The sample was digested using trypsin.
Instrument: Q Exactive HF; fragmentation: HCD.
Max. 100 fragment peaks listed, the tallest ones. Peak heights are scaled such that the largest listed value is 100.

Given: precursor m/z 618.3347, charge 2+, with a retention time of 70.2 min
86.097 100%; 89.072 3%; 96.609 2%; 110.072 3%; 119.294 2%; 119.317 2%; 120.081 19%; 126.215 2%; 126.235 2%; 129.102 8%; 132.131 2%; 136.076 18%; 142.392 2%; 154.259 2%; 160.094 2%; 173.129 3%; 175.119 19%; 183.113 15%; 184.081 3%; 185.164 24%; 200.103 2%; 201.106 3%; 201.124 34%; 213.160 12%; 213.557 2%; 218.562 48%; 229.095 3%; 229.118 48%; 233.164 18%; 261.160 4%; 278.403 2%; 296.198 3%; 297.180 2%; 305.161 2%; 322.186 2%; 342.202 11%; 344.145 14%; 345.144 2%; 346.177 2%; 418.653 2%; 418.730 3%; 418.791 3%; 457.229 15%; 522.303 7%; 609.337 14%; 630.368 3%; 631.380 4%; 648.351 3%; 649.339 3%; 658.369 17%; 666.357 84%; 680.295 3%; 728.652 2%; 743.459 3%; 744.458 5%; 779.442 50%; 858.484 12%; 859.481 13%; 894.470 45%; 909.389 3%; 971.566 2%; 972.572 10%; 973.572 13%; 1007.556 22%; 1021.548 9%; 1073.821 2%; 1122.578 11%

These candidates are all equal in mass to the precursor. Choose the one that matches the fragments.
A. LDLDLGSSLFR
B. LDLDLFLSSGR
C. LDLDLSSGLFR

A
Matched b and y ion counts: 12 for A, 9 for B and 10 for C.

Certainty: 99%
Peak identities: 86.097 [Imm-L/I], 120.081 [Imm-F], 175.119 [y1], 201.124 [a2], 229.118 [b2], 233.164 [int. LF-CO], 261.160 [int. LF], 305.161 [y2-NH3], 322.186 [y2], 342.202 [b3], 344.145 [int. DLD], 457.229 [b4], 522.303 [y4], 609.337 [y5], 648.351 [y6-H2O], 666.357 [y6], 779.442 [y7], 894.470 [y8], 1007.556 [y9], 1122.578 [y10]